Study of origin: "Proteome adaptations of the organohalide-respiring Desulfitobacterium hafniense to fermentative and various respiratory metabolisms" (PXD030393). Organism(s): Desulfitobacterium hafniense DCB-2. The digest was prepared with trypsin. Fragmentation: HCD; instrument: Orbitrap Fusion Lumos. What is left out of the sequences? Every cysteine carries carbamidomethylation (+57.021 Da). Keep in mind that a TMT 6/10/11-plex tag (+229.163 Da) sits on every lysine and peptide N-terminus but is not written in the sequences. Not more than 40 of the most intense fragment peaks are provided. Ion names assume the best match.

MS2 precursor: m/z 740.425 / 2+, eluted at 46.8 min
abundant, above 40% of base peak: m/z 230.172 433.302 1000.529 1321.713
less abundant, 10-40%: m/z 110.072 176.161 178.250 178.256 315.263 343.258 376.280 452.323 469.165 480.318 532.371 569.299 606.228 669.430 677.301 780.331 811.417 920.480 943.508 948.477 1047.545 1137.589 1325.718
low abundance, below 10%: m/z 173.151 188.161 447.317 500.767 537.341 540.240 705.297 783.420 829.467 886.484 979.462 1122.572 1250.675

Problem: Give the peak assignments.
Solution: y1 +K (376.280), y2 +G (433.302), y3 +V (532.371), y4 +H (669.430), y5 +C (829.467), y6 +G (886.484), y7 +G (943.508), y8 +G (1000.529), y8^2 (500.767), y9 +H (1137.589), y9^2 (569.299), b1 +I (343.258), b2 +H (480.318), b3 +G (537.341), b6 +GGC (811.417), b7 +H (948.477), b8 +V (1047.545), a1 (315.263), a2 (452.323), a6 (783.420), a7 (920.480), immonium H (110.072), cleaved tag (230.172)

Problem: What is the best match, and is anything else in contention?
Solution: IHGGGCHVGK (99%)